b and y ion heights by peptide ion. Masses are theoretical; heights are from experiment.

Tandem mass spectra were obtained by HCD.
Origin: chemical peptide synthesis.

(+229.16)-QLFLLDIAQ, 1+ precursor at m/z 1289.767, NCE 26
358.2288[7] = b1
471.3128[11] = b2
618.3813[21] = b3
731.4653[37] = b4
844.5494[42] = b5
932.5452[1] = y8
959.5764[100] = b6
1072.6604[88] = b7
1143.6975[73] = b8

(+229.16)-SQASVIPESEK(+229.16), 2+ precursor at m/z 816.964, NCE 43
317.2022[33] = b1
376.2757[31] = y1
445.2608[41] = b2
505.3183[7] = y2
516.2979[40] = b3
592.3503[21] = y3
603.3300[100] = b4
702.3984[39] = b5
721.3929[4] = y4
815.4824[13] = b6
818.4457[45] = y5
931.5298[4] = y6

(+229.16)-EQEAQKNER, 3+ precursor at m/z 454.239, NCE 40
175.1190[41] = y1
304.1616[17] = y2
359.2128[38] = b1
373.2012[7] = y6^2
418.2045[67] = y3
487.2714[100] = b2
546.2994[70] = y4
616.3140[98] = b3
674.3580[37] = y5
687.3511[43] = b4
745.3951[16] = y6
815.4097[12] = b5

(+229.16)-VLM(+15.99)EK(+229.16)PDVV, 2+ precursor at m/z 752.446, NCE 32
329.2386[36] = b1
429.2344[5] = y4
442.3227[15] = b2
538.3329[18] = b5^2
586.8593[1] = b6^2
589.3581[2] = b3
644.3728[100] = b7^2
693.9070[18] = b8^2
718.4007[5] = b4
786.4922[8] = y5
915.5349[4] = y6
1062.5703[3] = y7
1075.6586[1] = b5
1175.6543[5] = y8

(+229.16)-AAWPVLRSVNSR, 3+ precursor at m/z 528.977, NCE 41
159.0923[46] = imm. W
175.1190[34] = y1
262.1510[6] = y2
301.2073[19] = b1
359.7014[3] = y6^2
372.2444[58] = b2
376.1939[7] = y3
416.2434[7] = y7^2
465.7776[1] = y8^2
475.2623[8] = y4
512.3187[8] = b7^2
514.3040[15] = y9^2
555.8347[5] = b8^2
558.3237[100] = b3
562.2944[32] = y5
605.3689[4] = b9^2
607.3436[8] = y10^2
642.8622[11] = y11^2
655.3765[4] = b4
662.3904[12] = b10^2
705.9064[9] = b11^2
718.3954[1] = y6
754.4449[18] = b5
867.5290[3] = b6
1027.6007[6] = y9

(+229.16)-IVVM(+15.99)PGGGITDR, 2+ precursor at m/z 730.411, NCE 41
175.1190[90] = y1
290.1459[11] = y2
343.2543[100] = b1
386.7010[2] = y8^2
391.1936[5] = y3
442.3227[85] = b2
504.2776[3] = y4
541.3911[53] = b3
561.2991[4] = y5
618.3206[5] = y6
675.3420[6] = y7
688.4265[8] = b4
772.3948[45] = y8
956.5436[2] = b8

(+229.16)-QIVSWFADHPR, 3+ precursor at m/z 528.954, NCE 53
120.0811[43] = imm. F
175.1190[25] = y1
272.1717[22] = y2
358.2288[100] = b1
409.2306[22] = y3
471.3128[39] = b2
524.2576[1] = y4
570.3813[14] = b3
595.2947[4] = y5
657.4133[6] = b4
742.3631[2] = y6

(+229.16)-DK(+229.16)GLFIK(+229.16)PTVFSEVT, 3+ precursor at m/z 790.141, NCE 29
120.0655[12] = y1
219.1339[21] = y2
345.1971[8] = b1
351.7312[4] = b2^2
436.7839[12] = b4^2
510.3181[17] = b5^2
566.8602[12] = b6^2
745.4891[100] = b7^2
844.5393[8] = b9^2
879.4458[8] = y8
894.0735[21] = b10^2
967.6077[17] = b11^2
1011.1238[17] = b12^2
1075.6450[63] = b13^2
1125.1793[8] = b14^2

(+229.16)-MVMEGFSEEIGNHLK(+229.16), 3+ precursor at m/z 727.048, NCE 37
313.7130[24] = y3^2
361.2107[13] = b1
370.7345[6] = y4^2
376.2757[100] = y1
399.2452[12] = y5^2
455.7872[14] = y6^2
460.2791[17] = b2
489.3598[66] = y2
520.3085[2] = y7^2
584.8298[2] = y8^2
591.3196[16] = b3
626.4187[20] = y3
720.3622[22] = b4
740.4617[11] = y4
777.3837[36] = b5
797.4831[32] = y5
845.8920[3] = b13^2
910.5671[7] = y6
924.4521[24] = b6
1039.6097[4] = y7
1140.5267[15] = b8
1269.5693[22] = b9
1382.6533[4] = b10
1439.6748[3] = b11
1553.7178[4] = b12